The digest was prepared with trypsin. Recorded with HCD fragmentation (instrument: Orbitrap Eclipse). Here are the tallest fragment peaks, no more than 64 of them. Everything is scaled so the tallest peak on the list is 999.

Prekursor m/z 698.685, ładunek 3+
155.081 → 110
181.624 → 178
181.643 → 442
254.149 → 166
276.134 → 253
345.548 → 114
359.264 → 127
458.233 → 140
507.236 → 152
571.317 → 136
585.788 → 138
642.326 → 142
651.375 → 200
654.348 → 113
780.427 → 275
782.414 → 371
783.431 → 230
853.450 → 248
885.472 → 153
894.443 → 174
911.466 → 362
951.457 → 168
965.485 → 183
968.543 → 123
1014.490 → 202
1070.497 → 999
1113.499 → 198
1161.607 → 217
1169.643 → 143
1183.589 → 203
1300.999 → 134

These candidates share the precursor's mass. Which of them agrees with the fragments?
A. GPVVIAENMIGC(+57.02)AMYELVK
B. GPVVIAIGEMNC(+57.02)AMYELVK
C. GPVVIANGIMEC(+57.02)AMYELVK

Which one? A, GPVVIAENMIGC(+57.02)AMYELVK.

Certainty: 0.99
What each peak is: b2 (155.081), b3 (254.149), y3 (359.264), y8 2+ (507.236), y5 (651.375), b8 (780.427), y6 (782.414), y7 (853.450), b9-NH3 (894.443), b9 (911.466), y9 (1070.497), y10 (1183.589)